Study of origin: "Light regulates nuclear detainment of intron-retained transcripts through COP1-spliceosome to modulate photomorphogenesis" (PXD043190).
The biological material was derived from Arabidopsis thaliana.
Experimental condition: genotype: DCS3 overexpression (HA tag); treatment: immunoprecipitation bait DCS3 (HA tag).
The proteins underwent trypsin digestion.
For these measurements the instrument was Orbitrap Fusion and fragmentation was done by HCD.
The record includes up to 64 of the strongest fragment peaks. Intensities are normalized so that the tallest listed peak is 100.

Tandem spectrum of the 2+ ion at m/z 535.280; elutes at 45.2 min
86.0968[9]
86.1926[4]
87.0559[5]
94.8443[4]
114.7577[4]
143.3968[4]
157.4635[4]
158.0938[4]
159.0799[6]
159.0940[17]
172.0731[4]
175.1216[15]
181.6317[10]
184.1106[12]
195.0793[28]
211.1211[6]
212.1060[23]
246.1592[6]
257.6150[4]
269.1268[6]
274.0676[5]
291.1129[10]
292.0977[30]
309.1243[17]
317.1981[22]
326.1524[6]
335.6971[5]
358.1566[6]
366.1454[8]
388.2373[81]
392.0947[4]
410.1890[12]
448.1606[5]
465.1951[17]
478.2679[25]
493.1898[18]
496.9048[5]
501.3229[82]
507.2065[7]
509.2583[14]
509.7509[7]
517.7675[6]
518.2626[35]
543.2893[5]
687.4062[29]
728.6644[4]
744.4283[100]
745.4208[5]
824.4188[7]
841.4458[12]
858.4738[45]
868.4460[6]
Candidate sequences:
- NPNGWIAAAR (99%)
Elemental formula: C47H72N16O13; Bonds covered: 9 of 9; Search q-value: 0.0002; Neutral mass: 1068.545 Da; Stretches of unproven order: none
What each peak is:
86.0968[9] (immonium L/I)
86.1926[4] (none)
87.0559[5] (a1)
94.8443[4] (none)
114.7577[4] (none)
143.3968[4] (none)
157.4635[4] (none)
158.0938[4] (y1-NH3)
159.0799[6] (none)
159.0940[17] (immonium W)
172.0731[4] (int NG)
175.1216[15] (y1)
181.6317[10] (none)
184.1106[12] (a2)
195.0793[28] (b2-NH3)
211.1211[6] (none)
212.1060[23] (b2)
246.1592[6] (y2)
257.6150[4] (none)
269.1268[6] (int PNG)
274.0676[5] (none)
291.1129[10] (none)
292.0977[30] (none)
309.1243[17] (b3-NH3)
317.1981[22] (y3)
326.1524[6] (b3)
335.6971[5] (y6-NH3++)
358.1566[6] (int NGW)
366.1454[8] (b4-NH3)
388.2373[81] (y4)
392.0947[4] (none)
410.1890[12] (none)
448.1606[5] (none)
465.1951[17] (none)
478.2679[25] (y9++)
493.1898[18] (none)
496.9048[5] (none)
501.3229[82] (y5)
507.2065[7] (none)
509.2583[14] (none)
509.7509[7] (none)
517.7675[6] (none)
518.2626[35] (none)
543.2893[5] (none)
687.4062[29] (y6)
728.6644[4] (none)
744.4283[100] (y7)
745.4208[5] (none)
824.4188[7] (b8)
841.4458[12] (y8-NH3)
858.4738[45] (y8)
868.4460[6] (none)